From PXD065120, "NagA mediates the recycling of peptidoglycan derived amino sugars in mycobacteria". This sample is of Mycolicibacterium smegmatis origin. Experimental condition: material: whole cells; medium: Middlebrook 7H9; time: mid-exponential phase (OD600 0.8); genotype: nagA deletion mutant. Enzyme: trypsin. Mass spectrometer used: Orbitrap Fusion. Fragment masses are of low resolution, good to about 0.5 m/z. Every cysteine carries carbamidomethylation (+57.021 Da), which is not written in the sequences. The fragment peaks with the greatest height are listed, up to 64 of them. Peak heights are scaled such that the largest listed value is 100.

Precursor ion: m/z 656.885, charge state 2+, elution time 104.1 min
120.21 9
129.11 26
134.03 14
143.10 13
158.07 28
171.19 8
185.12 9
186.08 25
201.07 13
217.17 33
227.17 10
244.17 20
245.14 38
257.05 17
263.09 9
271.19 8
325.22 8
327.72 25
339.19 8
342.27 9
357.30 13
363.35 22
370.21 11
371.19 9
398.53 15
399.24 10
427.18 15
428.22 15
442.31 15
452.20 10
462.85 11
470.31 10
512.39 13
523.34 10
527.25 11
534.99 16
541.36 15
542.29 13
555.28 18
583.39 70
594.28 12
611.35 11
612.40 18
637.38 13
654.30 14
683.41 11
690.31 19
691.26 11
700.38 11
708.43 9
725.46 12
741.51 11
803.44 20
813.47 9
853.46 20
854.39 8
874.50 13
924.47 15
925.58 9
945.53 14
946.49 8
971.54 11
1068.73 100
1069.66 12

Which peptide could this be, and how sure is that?
FPPSALLEGLLR, probability 99%

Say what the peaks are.
700.38 → y6+
813.47 → y7+
971.54 → y9+
1068.73 → y10+
534.99 → y10++
583.39 → y11++
245.14 → b2+
342.27 → b3+
158.07 → y1-NH3+
271.19 → y2-NH3+
683.41 → y6-NH3+
227.17 → b2-H2O+
708.43 → b7-H2O+
217.17 → a2+
1069.66 → y10+ iso1

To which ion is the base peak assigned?
For m/z 1068.73, the assignment is y10+: the last 10 residues (PSALLEGLLR), charge 1+.

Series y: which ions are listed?
y6, y7, y9, y10 and y11.